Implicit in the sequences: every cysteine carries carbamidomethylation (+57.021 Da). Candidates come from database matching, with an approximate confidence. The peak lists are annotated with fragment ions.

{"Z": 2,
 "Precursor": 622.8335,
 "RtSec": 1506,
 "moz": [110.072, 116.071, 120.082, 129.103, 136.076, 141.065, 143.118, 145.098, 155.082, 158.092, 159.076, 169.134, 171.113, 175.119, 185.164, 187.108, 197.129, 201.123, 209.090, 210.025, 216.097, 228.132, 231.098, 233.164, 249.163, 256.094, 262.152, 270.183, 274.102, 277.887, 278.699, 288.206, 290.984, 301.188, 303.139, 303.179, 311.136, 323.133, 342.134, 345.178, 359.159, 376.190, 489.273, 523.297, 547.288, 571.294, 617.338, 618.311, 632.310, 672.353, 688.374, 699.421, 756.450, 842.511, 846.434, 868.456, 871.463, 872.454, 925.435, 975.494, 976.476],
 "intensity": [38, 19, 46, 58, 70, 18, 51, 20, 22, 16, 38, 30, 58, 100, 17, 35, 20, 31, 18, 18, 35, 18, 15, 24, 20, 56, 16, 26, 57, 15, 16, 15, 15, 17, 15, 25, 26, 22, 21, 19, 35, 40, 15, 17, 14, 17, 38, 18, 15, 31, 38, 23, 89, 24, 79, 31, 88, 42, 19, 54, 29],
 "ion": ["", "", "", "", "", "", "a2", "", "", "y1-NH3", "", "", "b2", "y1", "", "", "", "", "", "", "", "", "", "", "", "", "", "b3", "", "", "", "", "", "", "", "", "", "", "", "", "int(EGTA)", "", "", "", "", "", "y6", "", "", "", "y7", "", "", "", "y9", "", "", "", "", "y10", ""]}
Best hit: GLVEGTAGNISAR
Confidence: near certain
Mods: none
Theoretical neutral mass: 1243.6521 Da
Error: +0.3 ppm
Precursor neutral mass: 1243.652 Da
Stretches of unproven order: G1-L2, G5-T6, G8-A12

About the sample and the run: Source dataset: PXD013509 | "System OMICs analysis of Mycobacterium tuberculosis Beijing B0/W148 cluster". Organism: Mycobacterium tuberculosis. Proteins were cut into peptides with trypsin. What were the spectra measured on? Q Exactive.